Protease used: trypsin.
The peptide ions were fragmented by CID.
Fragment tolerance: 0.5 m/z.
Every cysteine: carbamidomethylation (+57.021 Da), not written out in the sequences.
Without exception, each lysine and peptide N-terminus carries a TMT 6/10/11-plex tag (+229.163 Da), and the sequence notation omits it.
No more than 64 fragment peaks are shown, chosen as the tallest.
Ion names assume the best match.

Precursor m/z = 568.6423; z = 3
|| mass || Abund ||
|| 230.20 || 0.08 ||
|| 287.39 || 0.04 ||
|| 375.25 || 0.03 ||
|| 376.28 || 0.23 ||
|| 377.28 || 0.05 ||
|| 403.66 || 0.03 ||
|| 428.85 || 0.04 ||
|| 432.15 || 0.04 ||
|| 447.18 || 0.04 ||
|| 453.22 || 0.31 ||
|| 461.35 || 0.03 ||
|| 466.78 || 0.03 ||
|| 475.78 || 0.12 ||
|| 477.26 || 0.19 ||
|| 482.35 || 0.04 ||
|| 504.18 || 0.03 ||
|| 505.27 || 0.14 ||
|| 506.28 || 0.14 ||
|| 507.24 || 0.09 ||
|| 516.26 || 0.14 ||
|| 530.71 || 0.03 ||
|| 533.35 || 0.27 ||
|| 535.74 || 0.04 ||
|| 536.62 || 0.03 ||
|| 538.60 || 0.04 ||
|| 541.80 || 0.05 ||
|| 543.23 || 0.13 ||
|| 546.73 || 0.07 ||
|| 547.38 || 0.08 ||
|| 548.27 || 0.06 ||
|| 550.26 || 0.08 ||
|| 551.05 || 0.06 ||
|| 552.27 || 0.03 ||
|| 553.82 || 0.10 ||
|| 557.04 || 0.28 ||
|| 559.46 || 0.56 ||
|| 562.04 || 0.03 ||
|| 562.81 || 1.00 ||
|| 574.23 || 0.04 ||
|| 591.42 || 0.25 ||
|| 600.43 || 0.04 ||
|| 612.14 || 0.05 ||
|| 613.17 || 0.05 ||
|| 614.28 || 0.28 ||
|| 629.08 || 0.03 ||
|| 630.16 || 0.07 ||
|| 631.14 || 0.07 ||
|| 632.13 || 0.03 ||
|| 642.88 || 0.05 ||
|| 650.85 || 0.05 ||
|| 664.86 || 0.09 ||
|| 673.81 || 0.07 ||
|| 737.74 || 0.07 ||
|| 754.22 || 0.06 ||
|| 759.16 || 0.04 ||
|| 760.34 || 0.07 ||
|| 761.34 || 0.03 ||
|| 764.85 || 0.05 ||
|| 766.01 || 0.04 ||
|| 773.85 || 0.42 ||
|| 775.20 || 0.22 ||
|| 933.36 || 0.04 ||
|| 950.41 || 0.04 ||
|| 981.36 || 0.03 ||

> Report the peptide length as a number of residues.
11 residues long.

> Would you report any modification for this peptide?
None to report.

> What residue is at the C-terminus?
Residue: lysine (K).

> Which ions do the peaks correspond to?
* 376.28 = y1 +K
* 477.26 = y2 +T
* 591.42 = y3 +N
* 950.41 = b7
* 475.78 = b7^2+
* 557.04 = b8^2+ +Y
* 614.28 = b9^2+ +N
* 664.86 = b10^2+ +T
* 562.81 = precursor-18^3+
* 377.28 = y1 M+1

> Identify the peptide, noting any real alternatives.
1. REFSGGSYNTK, probability 99%

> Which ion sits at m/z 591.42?
The annotation at m/z 591.42 is y3, which stands for the last 3 residues (NTK), charge 1+.

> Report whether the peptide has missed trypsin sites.
Missed sites: 1, after R1.

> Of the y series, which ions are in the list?
y1, y2 and y3.

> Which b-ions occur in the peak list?
b7, b8, b9 and b10.